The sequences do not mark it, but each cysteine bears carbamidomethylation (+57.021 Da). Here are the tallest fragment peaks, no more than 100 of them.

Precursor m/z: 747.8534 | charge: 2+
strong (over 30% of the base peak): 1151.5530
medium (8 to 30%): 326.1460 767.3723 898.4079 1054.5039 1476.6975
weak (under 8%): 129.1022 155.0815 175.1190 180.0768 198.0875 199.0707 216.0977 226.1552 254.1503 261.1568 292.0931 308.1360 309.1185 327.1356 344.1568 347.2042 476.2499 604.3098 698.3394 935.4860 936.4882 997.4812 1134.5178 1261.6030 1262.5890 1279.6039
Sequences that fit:
1. QSQPGVMYQEATR (very high)
Modified residues: none | Elemental formula: C62H99N19O22S | Monoisotopic mass: 1493.6933 Da | Mass error: -0.7 ppm | Share of listed intensity explained: 86% | Backbone bonds with an ion: 10 of 12 | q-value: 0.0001 | Species: Trichoplusia ni | Measured neutral mass: 1493.692 Da | Residues whose order the peaks leave open: Q1-S2, A11-T12
Annotation: PG internal 155.0815; y(1) 175.1190; b(2)-18 198.0875; b(2)-17 199.0707; b(2) 216.0977; PGV internal 254.1503; b(3)-18 326.1460; b(3)-17 327.1356; b(3) 344.1568; y(3) 347.2042; y(4) 476.2499; y(5) 604.3098; y(6) 767.3723; y(7) 898.4079; y(8) 997.4812; y(9) 1054.5039; y(10)-17 1134.5178; y(10) 1151.5530; y(11)-18 1261.6030; y(11)-17 1262.5890; y(11) 1279.6039

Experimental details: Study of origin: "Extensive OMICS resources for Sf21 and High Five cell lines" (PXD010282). The study covers Spodoptera frugiperda and Trichoplusia ni. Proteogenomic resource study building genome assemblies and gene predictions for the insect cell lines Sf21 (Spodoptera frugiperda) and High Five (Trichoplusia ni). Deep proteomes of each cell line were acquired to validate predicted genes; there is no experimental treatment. Proteolysis was carried out with trypsin. Note that fragments of known charge are reported as if singly charged.